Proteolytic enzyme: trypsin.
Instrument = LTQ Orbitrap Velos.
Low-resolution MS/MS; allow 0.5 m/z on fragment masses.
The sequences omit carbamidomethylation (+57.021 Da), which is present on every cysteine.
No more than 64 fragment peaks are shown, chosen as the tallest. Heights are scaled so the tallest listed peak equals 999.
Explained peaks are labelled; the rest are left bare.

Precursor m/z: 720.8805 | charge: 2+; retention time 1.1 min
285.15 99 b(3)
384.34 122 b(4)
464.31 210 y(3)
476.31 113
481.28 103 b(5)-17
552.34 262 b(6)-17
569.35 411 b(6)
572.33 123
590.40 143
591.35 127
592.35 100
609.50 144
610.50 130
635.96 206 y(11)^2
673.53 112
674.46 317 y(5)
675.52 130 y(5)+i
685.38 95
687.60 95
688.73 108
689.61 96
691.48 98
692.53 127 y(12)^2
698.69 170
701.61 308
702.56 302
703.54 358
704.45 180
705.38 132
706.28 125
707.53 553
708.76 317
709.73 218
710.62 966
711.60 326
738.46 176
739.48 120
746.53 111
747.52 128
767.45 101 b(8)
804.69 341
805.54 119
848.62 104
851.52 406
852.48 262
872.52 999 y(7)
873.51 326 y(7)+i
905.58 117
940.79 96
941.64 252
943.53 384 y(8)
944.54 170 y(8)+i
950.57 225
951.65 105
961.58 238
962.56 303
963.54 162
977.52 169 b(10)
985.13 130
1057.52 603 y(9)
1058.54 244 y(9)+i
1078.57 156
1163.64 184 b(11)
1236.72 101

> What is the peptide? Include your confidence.
GINVNAPTPLWMK (secure)